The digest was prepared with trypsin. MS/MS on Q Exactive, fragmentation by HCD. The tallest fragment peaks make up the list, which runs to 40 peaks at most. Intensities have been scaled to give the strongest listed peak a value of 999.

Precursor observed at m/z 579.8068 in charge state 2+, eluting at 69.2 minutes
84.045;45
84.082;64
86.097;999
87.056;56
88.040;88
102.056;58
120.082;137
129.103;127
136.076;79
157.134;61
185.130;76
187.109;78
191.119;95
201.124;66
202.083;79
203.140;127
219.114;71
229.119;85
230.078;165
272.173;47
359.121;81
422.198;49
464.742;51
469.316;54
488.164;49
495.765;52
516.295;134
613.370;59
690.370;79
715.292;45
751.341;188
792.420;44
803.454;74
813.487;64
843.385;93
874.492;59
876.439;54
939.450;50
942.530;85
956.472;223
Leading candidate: NDEELNKLLA
P(correct): 0.99
Monoisotopic mass: 1157.5928 Da
Explained intensity: 57%
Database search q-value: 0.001
Neutral mass: 1157.599 Da
Residues the ladder does not order: N1-D2, L5-N6, L9-A10
Fragment assignments:
84.045;45 = imm E-H2O
84.082;64 = imm K-NH3
86.097;999 = imm L/I
87.056;56 = a1
88.040;88 = imm D
102.056;58 = imm E
120.082;137 = unknown
129.103;127 = unknown
136.076;79 = unknown
157.134;61 = unknown
185.130;76 = y2-H2O
187.109;78 = unknown
191.119;95 = unknown
201.124;66 = unknown
202.083;79 = a2
203.140;127 = y2
219.114;71 = unknown
229.119;85 = unknown
230.078;165 = b2
272.173;47 = unknown
359.121;81 = b3
422.198;49 = b7^2
464.742;51 = unknown
469.316;54 = internal LNKL
488.164;49 = b4
495.765;52 = unknown
516.295;134 = unknown
613.370;59 = unknown
690.370;79 = unknown
715.292;45 = b6
751.341;188 = unknown
792.420;44 = unknown
803.454;74 = unknown
813.487;64 = unknown
843.385;93 = b7
874.492;59 = unknown
876.439;54 = unknown
939.450;50 = b8-NH3
942.530;85 = unknown
956.472;223 = b8